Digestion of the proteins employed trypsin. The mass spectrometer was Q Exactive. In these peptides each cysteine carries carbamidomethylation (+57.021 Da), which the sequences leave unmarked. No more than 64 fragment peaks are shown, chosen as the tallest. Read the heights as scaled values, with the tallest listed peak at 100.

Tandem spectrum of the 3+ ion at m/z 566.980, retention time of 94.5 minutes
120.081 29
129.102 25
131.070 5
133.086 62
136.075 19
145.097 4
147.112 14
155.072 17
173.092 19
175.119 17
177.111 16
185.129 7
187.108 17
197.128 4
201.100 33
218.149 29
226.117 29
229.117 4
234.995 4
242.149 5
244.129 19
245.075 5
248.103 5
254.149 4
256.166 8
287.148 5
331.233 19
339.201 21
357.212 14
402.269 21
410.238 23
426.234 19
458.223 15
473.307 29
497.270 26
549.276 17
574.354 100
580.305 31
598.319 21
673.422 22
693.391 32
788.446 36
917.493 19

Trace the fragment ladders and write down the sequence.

Precursor record: m/z 566.980 | charge 3+ | neutral mass 1697.918 Da.

y series read C-terminus first; origin at water plus a proton (19.018):
y1 147.112: +128.094 = K
y2 218.149: +71.037 = A
y3 331.233: +113.084 = L/I
y4 402.269: +71.036 = A
y5 473.307: +71.038 = A
y6 574.354: +101.047 = T
y7 673.422: +99.068 = V
y8 788.446: +115.024 = D
y9 917.493: +129.047 = E
Subtracting the last y ion from MH+: 781.43 = a gap, left open

b ladder, starting at 1.007 for a proton, read from the N-terminus:
b? 426.234: +425.227 = a gap, left open
b? 497.270: +71.036 = A
b? 598.319: +101.049 = T

Between the cleavages of b 598.319 and y 917.493, by the precursor mass: 184.12 = a mass that would fit A + L/I

What the steps support is (425.227 Da)AT(184.12 Da)EDVTAALAK; they leave the rest open. L = Leu or Ile.

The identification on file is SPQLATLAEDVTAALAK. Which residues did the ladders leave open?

SPQL accounts for the 425.227 gap (calc. 425.227).
LA accounts for the 184.12 gap (calc. 184.121).
The peptide's calculated mass is 1697.920 Da.

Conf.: high, 99%
Fragment annotation: 147.112 -> y1, 218.149 -> y2, 331.233 -> y3, 402.269 -> y4, 473.307 -> y5, 574.354 -> y6, 673.422 -> y7, 788.446 -> y8, 917.493 -> y9, 426.234 -> b4, 497.270 -> b5, 598.319 -> b6, 129.102 -> y1-H2O, 580.305 -> b6-H2O, 693.391 -> b7-H2O, 145.097 -> int(AT-CO), 173.092 -> int(AT), 185.129 -> int(LA), 226.117 -> int(PQ), 242.149 -> int(QL), 244.129 -> int(TAA), 245.075 -> int(ED), 256.166 -> int(AAL), 339.201 -> int(PQL), 357.212 -> int(ATLA), 410.238 -> int(PQLA)